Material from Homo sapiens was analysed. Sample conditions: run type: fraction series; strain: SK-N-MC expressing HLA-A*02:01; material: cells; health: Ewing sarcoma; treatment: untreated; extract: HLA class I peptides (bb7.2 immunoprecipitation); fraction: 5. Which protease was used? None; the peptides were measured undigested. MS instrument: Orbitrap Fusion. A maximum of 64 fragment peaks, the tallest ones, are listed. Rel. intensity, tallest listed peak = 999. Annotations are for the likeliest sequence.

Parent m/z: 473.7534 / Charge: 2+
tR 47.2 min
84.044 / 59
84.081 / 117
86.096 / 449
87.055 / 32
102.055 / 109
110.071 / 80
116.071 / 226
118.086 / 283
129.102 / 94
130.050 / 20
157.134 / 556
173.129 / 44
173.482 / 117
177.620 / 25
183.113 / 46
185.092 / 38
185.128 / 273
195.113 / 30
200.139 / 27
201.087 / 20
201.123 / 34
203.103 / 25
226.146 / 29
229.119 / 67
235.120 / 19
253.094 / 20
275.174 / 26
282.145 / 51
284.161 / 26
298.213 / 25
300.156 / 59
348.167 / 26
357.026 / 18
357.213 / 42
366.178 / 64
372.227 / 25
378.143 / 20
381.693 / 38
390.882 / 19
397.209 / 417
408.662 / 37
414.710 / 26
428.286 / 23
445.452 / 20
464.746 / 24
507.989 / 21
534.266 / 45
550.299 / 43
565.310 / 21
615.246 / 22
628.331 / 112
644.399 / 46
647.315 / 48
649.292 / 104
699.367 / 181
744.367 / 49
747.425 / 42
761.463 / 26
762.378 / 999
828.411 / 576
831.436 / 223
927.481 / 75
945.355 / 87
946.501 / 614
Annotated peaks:
116.071  y1
203.103  y2
300.156  y3
397.209  y4
534.266  y5
649.292  y6
762.378  y7
381.693  y7++
185.128  b2
298.213  b3
550.299  b5
831.436  b8
185.092  y2-H2O
282.145  y3-H2O
744.367  y7-H2O
157.134  a2
464.746  p-H2O++
946.501  p
195.113  internal PP
201.123  internal LD-CO
229.119  internal LD
235.120  internal HP
253.094  internal DH
366.178  internal LDH
86.096  immonium L/I
110.071  immonium H
Putative peptide: AILDHPPSP
ID confidence: very strong
Monoisotopic mass: 945.4920 Da | Precursor error: +0.3 ppm | Cleavages seen: 7 of 8 | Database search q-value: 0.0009 | Taxon: Homo sapiens